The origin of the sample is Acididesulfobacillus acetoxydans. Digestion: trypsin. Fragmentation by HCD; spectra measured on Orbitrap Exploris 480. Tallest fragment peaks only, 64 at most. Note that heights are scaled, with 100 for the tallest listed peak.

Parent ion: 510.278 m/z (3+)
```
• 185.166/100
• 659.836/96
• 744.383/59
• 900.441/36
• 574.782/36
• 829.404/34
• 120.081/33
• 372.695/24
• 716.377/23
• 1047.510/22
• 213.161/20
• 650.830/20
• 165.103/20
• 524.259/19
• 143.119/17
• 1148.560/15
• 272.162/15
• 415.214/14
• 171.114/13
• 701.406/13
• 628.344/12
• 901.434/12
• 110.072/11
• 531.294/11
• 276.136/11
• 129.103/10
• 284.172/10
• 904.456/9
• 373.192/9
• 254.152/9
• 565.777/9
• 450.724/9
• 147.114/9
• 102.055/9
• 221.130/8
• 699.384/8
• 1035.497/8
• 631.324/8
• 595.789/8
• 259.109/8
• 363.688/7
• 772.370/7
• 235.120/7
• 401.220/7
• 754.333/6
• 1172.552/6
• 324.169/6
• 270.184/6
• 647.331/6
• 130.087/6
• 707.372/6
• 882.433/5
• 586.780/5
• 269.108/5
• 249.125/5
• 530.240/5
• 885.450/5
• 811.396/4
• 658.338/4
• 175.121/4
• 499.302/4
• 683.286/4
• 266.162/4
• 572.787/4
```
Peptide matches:
#1 IRSAAEAEGLENLR - 90%
Calculated mass: 1527.8005 Da | Matched intensity: 7% | Backbone bonds with an ion: 7 of 13 | Source protein: Ferredoxin (DEACI_1551, A0A8S0W3F2) | Position in protein: 152-165 | Protein's organism: Acididesulfobacillus acetoxydans
Peak annotations:
y1	175.121
y4	531.294
y6	701.406
b5	499.302
b6	628.344
b7	699.384
b9	885.450
b8-NH3	811.396
imm. E	102.055
Probably co-isolated: VIGLTFAGNKDMHK [z=3] - y1 147.114, b2 213.161, b3 270.184, y2 284.172, y3 415.214, y4 530.240, y5 658.338, y7 829.404, y8 900.441, y9 1047.510, y10 1148.560